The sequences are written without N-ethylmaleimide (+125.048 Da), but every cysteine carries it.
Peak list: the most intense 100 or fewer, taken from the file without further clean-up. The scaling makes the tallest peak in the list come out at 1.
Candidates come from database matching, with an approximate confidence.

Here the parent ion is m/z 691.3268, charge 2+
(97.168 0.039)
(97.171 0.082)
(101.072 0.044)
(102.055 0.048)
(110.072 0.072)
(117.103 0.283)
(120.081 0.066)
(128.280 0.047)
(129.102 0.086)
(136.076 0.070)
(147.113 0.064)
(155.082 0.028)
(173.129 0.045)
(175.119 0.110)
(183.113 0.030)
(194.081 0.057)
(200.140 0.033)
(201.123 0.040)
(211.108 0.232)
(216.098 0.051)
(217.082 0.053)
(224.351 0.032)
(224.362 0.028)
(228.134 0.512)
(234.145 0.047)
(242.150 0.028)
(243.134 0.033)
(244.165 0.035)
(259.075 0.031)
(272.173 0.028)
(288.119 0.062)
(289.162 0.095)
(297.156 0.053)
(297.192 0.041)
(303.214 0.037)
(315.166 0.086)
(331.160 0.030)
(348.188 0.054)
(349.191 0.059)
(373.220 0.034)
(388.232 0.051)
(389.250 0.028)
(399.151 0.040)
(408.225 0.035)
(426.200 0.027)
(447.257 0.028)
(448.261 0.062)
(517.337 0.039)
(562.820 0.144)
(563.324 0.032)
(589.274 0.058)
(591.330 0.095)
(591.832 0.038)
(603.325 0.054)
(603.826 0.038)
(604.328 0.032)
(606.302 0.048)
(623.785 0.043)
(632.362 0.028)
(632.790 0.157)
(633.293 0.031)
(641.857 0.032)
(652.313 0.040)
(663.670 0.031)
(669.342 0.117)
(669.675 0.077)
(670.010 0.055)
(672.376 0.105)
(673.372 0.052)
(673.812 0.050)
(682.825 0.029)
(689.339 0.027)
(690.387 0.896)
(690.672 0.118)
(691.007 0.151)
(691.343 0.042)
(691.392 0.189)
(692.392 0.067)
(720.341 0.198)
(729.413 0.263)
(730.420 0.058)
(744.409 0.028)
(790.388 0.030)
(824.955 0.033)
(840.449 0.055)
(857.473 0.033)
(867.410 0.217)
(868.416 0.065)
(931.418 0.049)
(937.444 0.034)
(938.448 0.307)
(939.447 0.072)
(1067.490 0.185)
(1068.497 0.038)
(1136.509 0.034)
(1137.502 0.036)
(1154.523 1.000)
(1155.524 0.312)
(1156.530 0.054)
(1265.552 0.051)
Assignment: VQSEAFNW[Dioxidation]VNR
ID confidence: probable
Alternatives: none found
Mods: dioxidation on W8; Observed mass: 1380.639 Da; Order not shown by the fragments: V1-Q2
Assigned peaks:
  1154.523 y_9
  228.134 b_2
  1155.524 y_9 iso1
  938.448 y_7
  211.108 b_2-17
  867.410 y_6
  720.341 y_5
  1067.490 y_8
  632.790 y_10-18(2+)
  175.119 y_1
  289.162 y_2
  315.166 b_3
  939.447 y_7 iso1
  120.081 imm F
  868.416 y_6 iso1
  288.119 int(SEA)
  589.274 y_4-17
  1156.530 y_9 iso2
  297.156 b_3-18
  217.082 int(SE)
  1265.552 y_10-17
  388.232 y_3
  216.098 int(QS)
  606.302 y_4
  102.055 imm E
  101.072 imm Q
  1068.497 y_8 iso1
  1137.502 y_9-17
  1136.509 y_9-18
  200.140 a_2
  633.293 y_10-18(2+) iso1
  426.200 b_4-18

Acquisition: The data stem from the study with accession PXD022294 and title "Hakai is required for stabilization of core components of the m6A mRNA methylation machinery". Biological source: Drosophila melanogaster. Conditions of this sample: strain: S2R+; material: cells; genotype: control knockdown (lacZ dsRNA). Proteins were cut into peptides with trypsin. Mass spectrometer Q Exactive Plus, fragmentation HCD.